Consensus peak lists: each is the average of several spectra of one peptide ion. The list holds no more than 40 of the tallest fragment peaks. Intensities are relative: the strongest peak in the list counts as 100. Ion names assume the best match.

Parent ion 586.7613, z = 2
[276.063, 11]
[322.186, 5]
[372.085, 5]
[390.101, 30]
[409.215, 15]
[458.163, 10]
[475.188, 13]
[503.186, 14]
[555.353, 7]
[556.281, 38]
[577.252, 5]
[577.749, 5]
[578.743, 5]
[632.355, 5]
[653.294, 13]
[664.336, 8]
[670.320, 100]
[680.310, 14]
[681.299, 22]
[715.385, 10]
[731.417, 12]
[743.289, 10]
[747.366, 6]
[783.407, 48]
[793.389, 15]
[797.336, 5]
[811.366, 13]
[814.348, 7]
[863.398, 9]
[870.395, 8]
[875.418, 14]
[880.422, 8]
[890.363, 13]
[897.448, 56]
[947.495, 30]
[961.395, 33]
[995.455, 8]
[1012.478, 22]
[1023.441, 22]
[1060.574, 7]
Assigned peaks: 322.186 y2 | 409.215 y3 | 556.281 y4 | 670.320 y5 | 783.407 y6 | 897.448 y7 | 1012.478 y8 | 276.063 b2 | 390.101 b3 | 503.186 b4 | 653.294 y5-NH3 | 880.422 y7-NH3 | 995.455 y8-NH3 | 372.085 b3-H2O | 475.188 a4 | 577.749 p-H2O++
Peptide call: C[Carbamidomethyl]DNINFSFR (confidence 0.99)
Theoretical neutral mass: 1171.5080 Da | Share of listed intensity explained: 57% | Cleavages seen: 7 of 8 | Residues the ladder does not order: F8-R9

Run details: The sample analysed here came from Zea mays. Dissociation method: CID.